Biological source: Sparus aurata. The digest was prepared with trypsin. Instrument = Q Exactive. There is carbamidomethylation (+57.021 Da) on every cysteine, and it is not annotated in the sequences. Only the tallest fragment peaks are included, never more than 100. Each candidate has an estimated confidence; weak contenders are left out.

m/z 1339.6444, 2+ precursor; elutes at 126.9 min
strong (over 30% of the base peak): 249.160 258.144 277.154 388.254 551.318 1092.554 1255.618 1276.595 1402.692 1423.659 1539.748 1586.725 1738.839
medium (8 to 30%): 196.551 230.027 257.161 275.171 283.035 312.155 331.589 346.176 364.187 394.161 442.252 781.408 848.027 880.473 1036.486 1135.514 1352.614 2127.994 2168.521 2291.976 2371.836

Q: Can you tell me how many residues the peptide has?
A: Residues: 22.

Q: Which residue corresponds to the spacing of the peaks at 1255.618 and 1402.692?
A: Spacing 147.074 -> phenylalanine (F), residue mass 147.068.

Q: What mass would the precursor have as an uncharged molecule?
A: 2677.274 Da, from (m/z − 1.00728) × 2.

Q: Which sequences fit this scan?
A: IYSLNEGYAQHFYPDVTEYLQK (99%)

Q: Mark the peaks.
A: y9 at 1092.554 | b13 at 1586.725 | b12 at 1423.659 | y3 at 388.254 | y10 at 1255.618 | y4 at 551.318 | y2-NH3 at 258.144 | b2 at 277.154 | y12 at 1539.748 | y14 at 1738.839 | b11 at 1276.595 | a2 at 249.160 | y11 at 1402.692 | y7 at 880.473 | y2 at 275.171 | y6 at 781.408 | y2-H2O at 257.161 | b3 at 364.187 | int(TEY) at 394.161 | b3-H2O at 346.176 | int(PDV) at 312.155